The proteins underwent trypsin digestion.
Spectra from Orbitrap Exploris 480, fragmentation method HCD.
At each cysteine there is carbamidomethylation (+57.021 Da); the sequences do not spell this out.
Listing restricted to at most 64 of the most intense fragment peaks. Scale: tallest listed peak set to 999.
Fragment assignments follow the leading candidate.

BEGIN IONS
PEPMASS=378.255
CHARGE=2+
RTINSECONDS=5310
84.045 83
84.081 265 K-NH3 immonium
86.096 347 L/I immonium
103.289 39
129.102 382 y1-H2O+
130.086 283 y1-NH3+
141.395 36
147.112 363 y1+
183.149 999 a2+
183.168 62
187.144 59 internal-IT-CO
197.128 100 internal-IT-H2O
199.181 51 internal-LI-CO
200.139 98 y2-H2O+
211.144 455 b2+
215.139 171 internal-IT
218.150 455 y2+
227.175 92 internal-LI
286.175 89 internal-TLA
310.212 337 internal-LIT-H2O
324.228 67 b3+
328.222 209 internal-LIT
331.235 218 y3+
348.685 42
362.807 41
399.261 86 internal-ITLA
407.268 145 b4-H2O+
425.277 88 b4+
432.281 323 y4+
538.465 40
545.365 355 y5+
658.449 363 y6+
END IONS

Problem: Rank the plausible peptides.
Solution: PLITLAK (99%)

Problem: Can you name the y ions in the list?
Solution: y1, y2, y3, y4, y5 and y6.

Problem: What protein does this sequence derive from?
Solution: Large ribosomal subunit protein bL17 (rplQ, Q1LI64), residues 50 to 56.